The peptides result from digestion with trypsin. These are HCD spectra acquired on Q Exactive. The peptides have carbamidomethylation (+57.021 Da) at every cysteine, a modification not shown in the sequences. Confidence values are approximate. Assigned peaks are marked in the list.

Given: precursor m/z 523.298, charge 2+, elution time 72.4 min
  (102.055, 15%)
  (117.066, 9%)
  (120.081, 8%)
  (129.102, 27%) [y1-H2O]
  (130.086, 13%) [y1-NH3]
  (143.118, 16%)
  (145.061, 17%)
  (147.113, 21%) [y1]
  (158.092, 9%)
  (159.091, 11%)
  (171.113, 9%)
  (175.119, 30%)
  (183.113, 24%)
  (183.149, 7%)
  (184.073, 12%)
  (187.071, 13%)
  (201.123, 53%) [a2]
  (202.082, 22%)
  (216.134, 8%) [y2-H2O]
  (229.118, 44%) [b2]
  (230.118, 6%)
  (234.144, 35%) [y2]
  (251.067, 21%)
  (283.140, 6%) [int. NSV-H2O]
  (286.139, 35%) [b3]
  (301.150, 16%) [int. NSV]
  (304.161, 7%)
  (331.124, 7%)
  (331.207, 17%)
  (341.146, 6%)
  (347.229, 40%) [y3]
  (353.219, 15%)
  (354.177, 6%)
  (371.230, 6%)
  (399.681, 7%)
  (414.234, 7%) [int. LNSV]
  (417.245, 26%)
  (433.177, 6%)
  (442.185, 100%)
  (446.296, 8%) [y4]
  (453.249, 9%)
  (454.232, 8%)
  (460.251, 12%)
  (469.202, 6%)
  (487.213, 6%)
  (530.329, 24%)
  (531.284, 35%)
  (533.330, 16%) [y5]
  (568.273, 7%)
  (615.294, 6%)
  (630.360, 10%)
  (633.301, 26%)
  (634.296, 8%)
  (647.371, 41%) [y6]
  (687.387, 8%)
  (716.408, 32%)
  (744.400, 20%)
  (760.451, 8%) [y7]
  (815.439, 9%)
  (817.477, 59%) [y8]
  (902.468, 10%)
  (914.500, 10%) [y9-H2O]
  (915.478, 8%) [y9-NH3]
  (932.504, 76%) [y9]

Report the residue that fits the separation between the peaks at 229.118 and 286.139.
Observed difference: 57.021. Matching residue: glycine (G). Residue mass: 57.021.

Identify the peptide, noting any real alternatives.
IDGLNSVLSK
How sure: 0.99

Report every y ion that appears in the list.
y1, y2, y3, y4, y5, y6, y7, y8 and y9.

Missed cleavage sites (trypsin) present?
There are none.

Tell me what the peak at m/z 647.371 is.
m/z 647.371 represents y6, namely the last 6 residues (NSVLSK), charge 1+.